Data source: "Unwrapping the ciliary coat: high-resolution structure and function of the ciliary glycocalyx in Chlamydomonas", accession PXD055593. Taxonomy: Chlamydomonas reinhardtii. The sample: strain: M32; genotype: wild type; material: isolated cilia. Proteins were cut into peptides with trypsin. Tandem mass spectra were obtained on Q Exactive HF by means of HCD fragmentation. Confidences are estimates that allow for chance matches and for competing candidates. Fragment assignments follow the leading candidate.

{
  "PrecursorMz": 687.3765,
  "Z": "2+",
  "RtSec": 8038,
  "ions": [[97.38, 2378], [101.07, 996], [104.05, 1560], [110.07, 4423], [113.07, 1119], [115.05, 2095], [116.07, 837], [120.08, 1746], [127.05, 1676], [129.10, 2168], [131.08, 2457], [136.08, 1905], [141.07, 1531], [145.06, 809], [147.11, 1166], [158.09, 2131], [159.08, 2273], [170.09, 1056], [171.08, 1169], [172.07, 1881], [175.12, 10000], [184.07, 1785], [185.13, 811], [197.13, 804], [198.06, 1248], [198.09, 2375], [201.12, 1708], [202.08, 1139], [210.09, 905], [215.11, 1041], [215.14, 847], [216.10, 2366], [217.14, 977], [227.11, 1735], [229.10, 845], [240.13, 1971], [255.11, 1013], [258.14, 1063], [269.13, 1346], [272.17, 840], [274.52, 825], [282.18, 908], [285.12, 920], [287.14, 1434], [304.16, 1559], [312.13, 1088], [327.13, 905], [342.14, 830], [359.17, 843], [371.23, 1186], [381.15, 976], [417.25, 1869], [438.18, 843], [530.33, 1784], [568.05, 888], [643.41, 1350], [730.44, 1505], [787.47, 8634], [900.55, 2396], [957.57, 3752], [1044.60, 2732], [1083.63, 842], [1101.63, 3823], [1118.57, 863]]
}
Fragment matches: y1 175.12, y2 304.16, y3 417.25, y4 530.33, y5 643.41, y6 730.44, y7 787.47, y8 900.55, y9 957.57, y10 1044.60, y11 1101.63, b2 115.05, b3 172.07, y1-NH3 158.09, y2-NH3 287.14, y11-H2O 1083.63, b4-H2O 255.11, b5-H2O 312.13, internal-GS-H2O 127.05, internal-GT-CO 131.08, internal-GT-H2O 141.07, internal-GS 145.06, internal-GT 159.08, internal-GSG-H2O 184.07, internal-GGT-H2O 198.09, internal-SL 201.12, internal-GSG 202.08, internal-GGT 216.10, internal-SGL-H2O 240.13, internal-SGL 258.14, internal-LGSL 371.23
First choice: GGGTGSGLGSLLLER [0.99]
Mods: none
Chemical formula: C57H100N18O21
Calculated mass: 1372.7310 Da
Error: +5.4 ppm
Backbone bonds with an ion: 13 of 14
Measured neutral mass: 1372.738 Da
Termini: one end was not made by the enzyme